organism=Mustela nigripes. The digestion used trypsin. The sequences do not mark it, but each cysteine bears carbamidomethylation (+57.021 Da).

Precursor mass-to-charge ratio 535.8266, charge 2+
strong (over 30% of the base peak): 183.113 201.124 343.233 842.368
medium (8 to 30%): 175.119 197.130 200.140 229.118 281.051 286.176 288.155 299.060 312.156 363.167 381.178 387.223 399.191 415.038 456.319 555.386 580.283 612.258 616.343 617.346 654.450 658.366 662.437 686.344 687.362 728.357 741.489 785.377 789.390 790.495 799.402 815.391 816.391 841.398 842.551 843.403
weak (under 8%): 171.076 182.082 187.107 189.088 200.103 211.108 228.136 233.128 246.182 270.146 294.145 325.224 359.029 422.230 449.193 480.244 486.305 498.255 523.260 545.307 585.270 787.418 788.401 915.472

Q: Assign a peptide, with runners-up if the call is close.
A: {"EVTSVVIPVK": "99%"}

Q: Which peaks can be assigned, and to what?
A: 246.182 -> y2; 343.233 -> y3; 456.319 -> y4; 555.386 -> y5; 654.450 -> y6; 741.489 -> y7; 229.118 -> b2; 325.224 -> y3-H2O; 211.108 -> b2-H2O; 312.156 -> b3-H2O; 399.191 -> b4-H2O; 498.255 -> b5-H2O; 201.124 -> a2; 270.146 -> int(VTS-H2O); 286.176 -> int(SVV); 288.155 -> int(VTS); 387.223 -> int(VTSV)
Further peaks fit a co-eluting peptide: TRLEADEVAAQLER/3 at m/z 534.28, with 175.119 -> y1; 545.307 -> y4; 616.343 -> y5; 686.344 -> b6; 815.391 -> b7